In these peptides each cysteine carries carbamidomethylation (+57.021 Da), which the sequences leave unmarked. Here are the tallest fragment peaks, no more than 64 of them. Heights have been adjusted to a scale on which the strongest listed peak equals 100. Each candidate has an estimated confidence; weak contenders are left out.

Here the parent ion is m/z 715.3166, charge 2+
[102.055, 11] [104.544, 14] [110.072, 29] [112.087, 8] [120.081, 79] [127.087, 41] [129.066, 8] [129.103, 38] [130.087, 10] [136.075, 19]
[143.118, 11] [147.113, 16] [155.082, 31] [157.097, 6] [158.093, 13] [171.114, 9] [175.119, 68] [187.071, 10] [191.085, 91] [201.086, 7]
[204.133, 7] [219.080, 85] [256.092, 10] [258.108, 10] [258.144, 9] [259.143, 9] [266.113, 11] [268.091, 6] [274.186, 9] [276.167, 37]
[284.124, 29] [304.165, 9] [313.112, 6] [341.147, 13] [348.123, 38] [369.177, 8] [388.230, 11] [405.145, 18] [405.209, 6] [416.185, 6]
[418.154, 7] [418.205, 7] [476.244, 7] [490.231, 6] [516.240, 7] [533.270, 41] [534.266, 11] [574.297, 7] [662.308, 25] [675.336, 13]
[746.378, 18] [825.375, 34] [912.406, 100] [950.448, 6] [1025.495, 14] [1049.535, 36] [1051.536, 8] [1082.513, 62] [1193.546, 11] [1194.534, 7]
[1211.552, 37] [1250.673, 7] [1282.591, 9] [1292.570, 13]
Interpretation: M[Oxidation]AEGLSYEGAETR
Posterior probability: 0.99
PTMs: oxidation on M1 | Chemical formula: C58H92N16O24S | Theoretical neutral mass: 1428.6191 Da | Precursor error: -0.3 ppm | Matched intensity: 66% | Cleavages seen: 12 of 12 | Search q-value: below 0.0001 | Measured neutral mass: 1428.619 Da | Order not shown by the fragments: none
Fragment ions: 912.406 = y8, 191.085 = a2, 219.080 = b2, 175.119 = y1, 1082.513 = y10, 533.270 = y5, 348.123 = b3, 276.167 = y2, 1211.552 = y11, 825.375 = y7, 155.082 = b2-CH4SO, 284.124 = b3-CH4SO, 662.308 = y6, 136.075 = Imm-Y, 405.145 = b4, 1025.495 = y9, 158.093 = y1-NH3, 341.147 = b4-CH4SO, 102.055 = Imm-E, 1193.546 = y11-H2O, 143.118 = GL-CO internal, 187.071 = EG internal, 258.108 = AEG internal, 258.144 = GLS internal, 259.143 = y2-NH3, 1282.591 = y12, 171.114 = GL internal, 112.087 = Imm-R-NH3, 129.066 = GA internal, 476.244 = y4, 516.240 = y5-NH3, 201.086 = AE internal, 1194.534 = y11-NH3, 405.209 = y3

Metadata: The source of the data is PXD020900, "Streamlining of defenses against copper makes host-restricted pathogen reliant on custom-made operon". Taxonomy: Bordetella bronchiseptica. French press lysis; ultracentrifugation into soluble and insoluble fractions; short SDS-PAGE stacking, one gel slice per sample, in-gel trypsin digestion; nanoLC C18 500 mm, 170 min gradient; Q Exactive HCD top-15 DDA. Sample details: material: cells; medium: Stainer-Scholte medium. The digest was prepared with trypsin. Acquisition was done on Q Exactive.